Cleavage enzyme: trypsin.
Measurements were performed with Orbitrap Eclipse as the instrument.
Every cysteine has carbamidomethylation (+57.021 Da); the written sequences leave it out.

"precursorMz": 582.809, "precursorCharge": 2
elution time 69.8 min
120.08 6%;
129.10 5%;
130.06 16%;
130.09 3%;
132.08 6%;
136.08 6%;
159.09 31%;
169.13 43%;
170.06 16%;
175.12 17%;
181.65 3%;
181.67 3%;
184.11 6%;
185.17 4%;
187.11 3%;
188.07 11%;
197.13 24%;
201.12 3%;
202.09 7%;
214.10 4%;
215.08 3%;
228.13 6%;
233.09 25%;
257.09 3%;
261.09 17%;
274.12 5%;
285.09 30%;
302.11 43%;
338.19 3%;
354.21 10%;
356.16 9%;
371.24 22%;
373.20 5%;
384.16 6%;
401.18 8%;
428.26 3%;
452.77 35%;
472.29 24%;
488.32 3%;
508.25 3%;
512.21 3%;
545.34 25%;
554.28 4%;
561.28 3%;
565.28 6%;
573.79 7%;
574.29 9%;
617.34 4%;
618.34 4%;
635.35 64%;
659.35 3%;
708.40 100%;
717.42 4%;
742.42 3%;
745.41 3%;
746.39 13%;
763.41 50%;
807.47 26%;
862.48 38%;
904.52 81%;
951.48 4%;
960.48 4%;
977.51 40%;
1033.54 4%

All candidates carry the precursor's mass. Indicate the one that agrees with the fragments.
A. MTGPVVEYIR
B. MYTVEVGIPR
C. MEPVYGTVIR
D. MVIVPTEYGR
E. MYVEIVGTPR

MEPVYGTVIR, choice C. The b and y ions that match come to 2 for A, 1 for B, 8 for C, 1 for D and 1 for E.

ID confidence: confident
Ion assignments: {"Imm-Y": 136.08, "y1": 175.12, "a2": 233.09, "b2": 261.09, "y8^2": 452.77, "y4": 488.32, "y5": 545.34, "parent-NH3^2": 574.29, "y6": 708.40, "y7": 807.47, "y8": 904.52}
Probable co-eluting peptide: WDVQYTPVR, charge 2, m/z 582.30; its peaks: b2 302.11, y3 371.24, b3 401.18, y4 472.29, y5 635.35, y6 763.41, y7 862.48, y8 977.51